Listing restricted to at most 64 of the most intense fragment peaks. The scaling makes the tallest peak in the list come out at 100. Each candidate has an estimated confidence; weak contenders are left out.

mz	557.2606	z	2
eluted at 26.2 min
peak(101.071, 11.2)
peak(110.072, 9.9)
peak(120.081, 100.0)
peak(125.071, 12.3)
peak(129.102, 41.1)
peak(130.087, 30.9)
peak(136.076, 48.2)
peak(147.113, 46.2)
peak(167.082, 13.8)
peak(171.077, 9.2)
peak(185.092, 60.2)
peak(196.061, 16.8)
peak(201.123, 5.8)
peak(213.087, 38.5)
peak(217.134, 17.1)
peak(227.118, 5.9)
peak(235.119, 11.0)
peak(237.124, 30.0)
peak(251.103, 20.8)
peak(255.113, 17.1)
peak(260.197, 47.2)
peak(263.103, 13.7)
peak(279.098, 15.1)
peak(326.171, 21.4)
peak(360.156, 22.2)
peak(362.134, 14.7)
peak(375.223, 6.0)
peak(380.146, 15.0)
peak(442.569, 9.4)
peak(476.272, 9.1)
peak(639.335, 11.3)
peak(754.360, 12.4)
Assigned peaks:
147.113,y1
260.197,y2
375.223,y3
476.272,y4
639.335,y5
754.360,y6
213.087,b2
360.156,b3
129.102,y1-H2O
130.087,y1-NH3
185.092,a2
251.103,int DY-CO
263.103,int FD
279.098,int DY
362.134,int DYT-H2O
380.146,int DYT
120.081,F immonium
136.076,Y immonium
Candidate: DPFDYTDLK
Confidence: 99%
Modified residues: none
Explained intensity: 74%
Bonds covered: 7 of 8
Measured neutral mass: 1112.507 Da
Order not fixed by the main ion series: D1-P2

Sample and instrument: Digestion: trypsin. Analysis was carried out on Q Exactive.